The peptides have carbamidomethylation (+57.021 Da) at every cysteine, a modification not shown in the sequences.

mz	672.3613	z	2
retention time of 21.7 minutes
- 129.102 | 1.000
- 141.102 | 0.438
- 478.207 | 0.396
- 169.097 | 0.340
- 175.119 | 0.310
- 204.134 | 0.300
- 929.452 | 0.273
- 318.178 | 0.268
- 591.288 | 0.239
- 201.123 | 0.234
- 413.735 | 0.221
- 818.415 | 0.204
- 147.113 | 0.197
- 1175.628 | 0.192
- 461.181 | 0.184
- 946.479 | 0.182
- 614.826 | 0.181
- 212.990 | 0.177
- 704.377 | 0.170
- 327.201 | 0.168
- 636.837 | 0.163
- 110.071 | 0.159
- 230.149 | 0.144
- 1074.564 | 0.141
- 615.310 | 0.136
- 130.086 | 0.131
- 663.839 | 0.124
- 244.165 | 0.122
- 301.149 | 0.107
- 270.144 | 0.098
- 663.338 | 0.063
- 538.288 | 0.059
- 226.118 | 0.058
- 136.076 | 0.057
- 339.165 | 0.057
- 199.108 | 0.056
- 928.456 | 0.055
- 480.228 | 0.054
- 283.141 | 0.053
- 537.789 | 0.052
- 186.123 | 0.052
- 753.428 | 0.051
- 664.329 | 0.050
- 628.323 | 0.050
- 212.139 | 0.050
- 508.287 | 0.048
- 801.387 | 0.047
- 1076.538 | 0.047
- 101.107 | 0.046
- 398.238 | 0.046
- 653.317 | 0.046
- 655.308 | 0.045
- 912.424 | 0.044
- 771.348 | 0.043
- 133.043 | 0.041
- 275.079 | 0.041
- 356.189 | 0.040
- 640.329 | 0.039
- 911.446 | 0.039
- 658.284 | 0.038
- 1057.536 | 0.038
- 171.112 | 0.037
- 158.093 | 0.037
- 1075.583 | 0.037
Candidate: APTKQNLLCNGK [0.99]
PTMs: only the fixed ones
Matched intensity: 72%
Precursor neutral mass: 1342.708 Da
Order not shown by the fragments: none
Labelled peaks:
- 129.102 | 1.000 = y1-H2O
- 141.102 | 0.438 = a2
- 478.207 | 0.396 = y4
- 169.097 | 0.340 = b2
- 175.119 | 0.310 = unassigned
- 204.134 | 0.300 = y2
- 929.452 | 0.273 = y8-NH3
- 318.178 | 0.268 = y3
- 591.288 | 0.239 = y5
- 201.123 | 0.234 = unassigned
- 413.735 | 0.221 = unassigned
- 818.415 | 0.204 = y7
- 147.113 | 0.197 = y1
- 1175.628 | 0.192 = y10
- 461.181 | 0.184 = y4-NH3
- 946.479 | 0.182 = y8
- 614.826 | 0.181 = unassigned
- 212.990 | 0.177 = unassigned
- 704.377 | 0.170 = y6
- 327.201 | 0.168 = internal-PTK
- 636.837 | 0.163 = y11++
- 110.071 | 0.159 = unassigned
- 230.149 | 0.144 = internal-TK
- 1074.564 | 0.141 = y9
- 615.310 | 0.136 = unassigned
- 130.086 | 0.131 = y1-NH3
- 663.839 | 0.124 = precursor-NH3++
- 244.165 | 0.122 = unassigned
- 301.149 | 0.107 = y3-NH3
- 270.144 | 0.098 = b3
- 663.338 | 0.063 = unassigned
- 538.288 | 0.059 = y9++ isotope
- 226.118 | 0.058 = unassigned
- 136.076 | 0.057 = unassigned
- 339.165 | 0.057 = unassigned
- 199.108 | 0.056 = internal-PT
- 928.456 | 0.055 = unassigned
- 480.228 | 0.054 = unassigned
- 283.141 | 0.053 = unassigned
- 537.789 | 0.052 = y9++
- 186.123 | 0.052 = y2-H2O
- 753.428 | 0.051 = b7
- 664.329 | 0.050 = unassigned
- 628.323 | 0.050 = y11-NH3++
- 212.139 | 0.050 = internal-TK-H2O
- 508.287 | 0.048 = b5-H2O
- 801.387 | 0.047 = y7-NH3
- 1076.538 | 0.047 = unassigned
- 101.107 | 0.046 = K immonium
- 398.238 | 0.046 = b4
- 653.317 | 0.046 = unassigned
- 655.308 | 0.045 = unassigned
- 912.424 | 0.044 = unassigned
- 771.348 | 0.043 = unassigned
- 133.043 | 0.041 = C(cam) immonium
- 275.079 | 0.041 = internal-CN
- 356.189 | 0.040 = unassigned
- 640.329 | 0.039 = b6
- 911.446 | 0.039 = unassigned
- 658.284 | 0.038 = unassigned
- 1057.536 | 0.038 = y9-NH3
- 171.112 | 0.037 = internal-PT-CO
- 158.093 | 0.037 = unassigned
- 1075.583 | 0.037 = unassigned

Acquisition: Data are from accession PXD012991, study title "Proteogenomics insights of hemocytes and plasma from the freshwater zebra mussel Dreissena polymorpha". Source species: Dreissena polymorpha. The digest was prepared with trypsin. Data were collected on Q Exactive.